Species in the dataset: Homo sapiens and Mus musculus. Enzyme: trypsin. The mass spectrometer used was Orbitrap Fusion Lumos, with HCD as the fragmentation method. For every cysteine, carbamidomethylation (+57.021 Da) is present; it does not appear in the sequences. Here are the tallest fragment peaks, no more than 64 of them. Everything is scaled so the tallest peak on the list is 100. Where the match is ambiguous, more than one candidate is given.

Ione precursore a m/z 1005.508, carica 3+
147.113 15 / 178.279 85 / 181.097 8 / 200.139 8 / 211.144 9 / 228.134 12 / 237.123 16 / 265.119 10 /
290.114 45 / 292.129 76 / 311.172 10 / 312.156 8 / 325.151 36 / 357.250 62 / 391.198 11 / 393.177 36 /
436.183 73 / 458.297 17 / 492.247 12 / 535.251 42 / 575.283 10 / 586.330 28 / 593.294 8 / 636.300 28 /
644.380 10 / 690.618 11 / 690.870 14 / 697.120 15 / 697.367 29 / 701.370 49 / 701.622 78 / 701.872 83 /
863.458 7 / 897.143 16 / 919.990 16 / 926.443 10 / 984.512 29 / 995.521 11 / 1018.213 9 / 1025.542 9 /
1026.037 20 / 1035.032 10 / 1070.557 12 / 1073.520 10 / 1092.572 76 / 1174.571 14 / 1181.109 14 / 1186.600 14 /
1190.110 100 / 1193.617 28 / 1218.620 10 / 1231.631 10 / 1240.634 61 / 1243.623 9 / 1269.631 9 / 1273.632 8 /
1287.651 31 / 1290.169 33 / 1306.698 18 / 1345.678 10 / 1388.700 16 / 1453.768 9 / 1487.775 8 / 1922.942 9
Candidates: {"[+43.0058]-TYQVTPMTPRSANAFLTPSYTWTPLK": "very likely"}
Modifications: carbamylation on the N-terminus
Formula: C138H208N34O40S
Backbone bonds with an ion: 13 of 25
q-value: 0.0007
Protein: Disks large-associated protein 5 (DLGAP5, Q15398)
Position in protein: 322-347
Measured neutral mass: 3013.502 Da
Fragment ions: y1 (147.113), internal QV-CO (200.139), internal PL (211.144), internal QV (228.134), internal YT-CO (237.123), internal YT (265.119), b2-H2O (290.114), internal YQ (292.129), y3 (357.250), internal YQV (391.198), b3 (436.183), y4 (458.297), internal YQVT (492.247), b4 (535.251), b5 (636.300), y5 (644.380), y8 (995.521), y18^2 (1025.542), y18^2+i (1026.037), y9 (1092.572), y21-H2O^2 (1181.109), y21^2 (1190.110), y10 (1193.617), y22-H2O^2 (1231.631), y22^2 (1240.634), y23^2 (1290.169), y11 (1306.698), y24-NH3^2 (1345.678), y12 (1453.768), b17 (1922.942)